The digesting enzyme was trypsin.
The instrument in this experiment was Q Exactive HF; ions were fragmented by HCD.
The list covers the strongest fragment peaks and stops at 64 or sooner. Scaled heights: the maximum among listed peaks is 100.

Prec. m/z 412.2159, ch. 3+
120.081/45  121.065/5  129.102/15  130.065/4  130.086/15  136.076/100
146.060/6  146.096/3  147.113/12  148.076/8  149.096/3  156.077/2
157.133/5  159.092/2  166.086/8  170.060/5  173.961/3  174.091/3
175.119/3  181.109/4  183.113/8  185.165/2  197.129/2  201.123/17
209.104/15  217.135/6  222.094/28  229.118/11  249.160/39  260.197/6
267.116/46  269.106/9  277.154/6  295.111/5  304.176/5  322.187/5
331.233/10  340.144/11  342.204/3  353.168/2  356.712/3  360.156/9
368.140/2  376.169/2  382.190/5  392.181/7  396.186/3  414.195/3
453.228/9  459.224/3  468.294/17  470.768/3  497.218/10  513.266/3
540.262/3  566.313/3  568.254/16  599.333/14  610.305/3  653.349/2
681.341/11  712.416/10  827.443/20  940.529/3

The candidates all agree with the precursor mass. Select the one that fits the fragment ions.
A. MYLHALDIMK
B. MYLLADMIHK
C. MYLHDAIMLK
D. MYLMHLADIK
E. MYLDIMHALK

E.

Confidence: 0.99
What each peak is: 129.102: y1-H2O | 130.086: y1-NH3 | 136.076: immonium Y | 147.113: y1 | 181.109: int(HA-CO) | 201.123: int(LD-CO) | 209.104: int(HA) | 229.118: int(LD) | 249.160: int(YL-CO) | 260.197: y2 | 267.116: a2 | 269.106: int(MH) | 277.154: int(YL) | 295.111: b2 | 322.187: int(HAL) | 331.233: y3 | 340.144: int(MHA) | 342.204: int(LDI) | 356.712: y6++ | 360.156: int(DIM) | 382.190: int(IMH) | 392.181: int(YLD) | 453.228: int(IMHA) | 468.294: y4 | 470.768: y8++ | 497.218: int(DIMH) | 599.333: y5 | 712.416: y6 | 827.443: y7 | 940.529: y8